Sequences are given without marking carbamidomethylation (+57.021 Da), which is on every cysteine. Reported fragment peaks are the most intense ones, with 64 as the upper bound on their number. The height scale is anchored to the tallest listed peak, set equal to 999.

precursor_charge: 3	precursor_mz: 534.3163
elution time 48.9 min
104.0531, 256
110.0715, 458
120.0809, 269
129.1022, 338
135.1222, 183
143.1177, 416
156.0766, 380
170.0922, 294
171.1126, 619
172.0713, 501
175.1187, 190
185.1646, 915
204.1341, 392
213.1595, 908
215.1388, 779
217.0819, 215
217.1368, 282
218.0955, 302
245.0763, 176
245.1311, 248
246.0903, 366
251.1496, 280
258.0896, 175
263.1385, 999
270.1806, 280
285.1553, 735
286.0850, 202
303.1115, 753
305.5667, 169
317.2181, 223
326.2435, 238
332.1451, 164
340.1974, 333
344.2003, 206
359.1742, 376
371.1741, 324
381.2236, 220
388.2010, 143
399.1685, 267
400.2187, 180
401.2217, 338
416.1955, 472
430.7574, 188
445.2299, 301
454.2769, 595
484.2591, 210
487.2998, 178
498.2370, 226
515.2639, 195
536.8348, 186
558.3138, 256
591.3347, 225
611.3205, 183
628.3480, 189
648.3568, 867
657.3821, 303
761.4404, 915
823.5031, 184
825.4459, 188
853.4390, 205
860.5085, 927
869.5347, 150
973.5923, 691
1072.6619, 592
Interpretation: LGNMIVIVLGHHLGK - 99%
PTMs: none
Molecular formula: C73H125N21O17S
Theoretical neutral mass: 1599.9283 Da
Explained intensity: 70%
Neutral mass: 1599.927 Da
Order taken from the database: L1-G2, G14-K15
Marked peaks: [(104.0531, "Imm-M"), (110.0715, "Imm-H"), (129.1022, "y1-H2O"), (143.1177, "a2"), (171.1126, "b2"), (172.0713, "internal GN"), (185.1646, "internal IV-CO"), (204.1341, "y2"), (213.1595, "internal IV"), (217.1368, "internal MI-CO"), (218.0955, "internal NM-CO"), (245.1311, "internal MI"), (246.0903, "internal NM"), (251.1496, "internal HL"), (270.1806, "internal VLG"), (285.1553, "b3"), (303.1115, "internal GNM"), (317.2181, "y3"), (326.2435, "internal IVI"), (332.1451, "internal GHH"), (344.2003, "internal MIV"), (359.1742, "internal NMI"), (381.2236, "y7²⁺"), (388.2010, "a4"), (399.1685, "b4-NH3"), (416.1955, "b4"), (430.7574, "y8²⁺"), (445.2299, "internal LGHH"), (454.2769, "y4"), (487.2998, "y9²⁺"), (536.8348, "y10²⁺"), (591.3347, "y5"), (611.3205, "b6-NH3"), (628.3480, "b6"), (648.3568, "y6"), (761.4404, "y7"), (860.5085, "y8"), (973.5923, "y9"), (1072.6619, "y10")]

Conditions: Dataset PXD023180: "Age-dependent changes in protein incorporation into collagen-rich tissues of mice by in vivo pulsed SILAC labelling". The sample material stems from Mus musculus. Experimental condition: treatment: pulsed SILAC heavy lysine diet. Enzymatic digestion was performed using trypsin. MS/MS fragmentation: HCD.